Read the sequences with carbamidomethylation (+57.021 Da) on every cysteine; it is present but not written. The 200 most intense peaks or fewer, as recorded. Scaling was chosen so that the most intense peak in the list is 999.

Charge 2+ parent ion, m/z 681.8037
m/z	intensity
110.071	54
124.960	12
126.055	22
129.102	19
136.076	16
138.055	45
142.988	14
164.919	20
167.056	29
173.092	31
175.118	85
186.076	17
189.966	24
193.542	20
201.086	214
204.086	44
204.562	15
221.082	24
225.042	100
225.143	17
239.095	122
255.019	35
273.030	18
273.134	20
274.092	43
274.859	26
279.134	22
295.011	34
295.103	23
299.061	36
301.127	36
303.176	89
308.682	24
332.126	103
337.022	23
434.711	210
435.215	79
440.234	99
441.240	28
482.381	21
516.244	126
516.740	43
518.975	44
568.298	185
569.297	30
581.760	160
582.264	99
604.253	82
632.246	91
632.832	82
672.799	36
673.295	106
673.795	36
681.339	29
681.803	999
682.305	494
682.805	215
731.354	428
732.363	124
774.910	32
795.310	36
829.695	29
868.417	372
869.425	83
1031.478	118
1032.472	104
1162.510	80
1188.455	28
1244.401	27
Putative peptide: AEMYHYQHQR
Probability: 99%
Modifications: none | Theoretical neutral mass: 1361.5935 Da | Backbone bonds with an ion: 8 of 9 | Protein match: Neural proliferation differentiation and control protein 1 (NPDC1, Q9NQX5) | Location: 246-255 | Protein's organism: Homo sapiens
Peak labels: 681.803 is precursor++ | 682.305 is precursor++ 13C | 731.354 is y5 | 868.417 is y6 | 682.805 is precursor++ 13C2 | 201.086 is b2 | 434.711 is y6++ | 568.298 is y4 | 581.760 is y8++ | 516.244 is y7++ | 732.363 is y5 13C | 1031.478 is y7 | 673.295 is precursor-NH3++ | 1032.472 is y7 13C | 332.126 is b3 | 440.234 is y3 | 582.264 is y8++ 13C | 632.246 is b5 | 303.176 is y2 | 175.118 is y1 | 869.425 is y6 13C | 604.253 is a5 | 1162.510 is y8 | 435.215 is y6++ 13C | 110.071 is imm(H) | 672.799 is precursor-H2O++ | 301.127 is int YH | 795.310 is b6 | 673.795 is precursor-NH3++ 13C | 173.092 is a2 | 569.297 is y4 13C | 441.240 is y3 13C | 273.134 is int YH-CO | 136.076 is imm(Y)

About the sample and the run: organism=Homo sapiens. Fragmentation technique: HCD.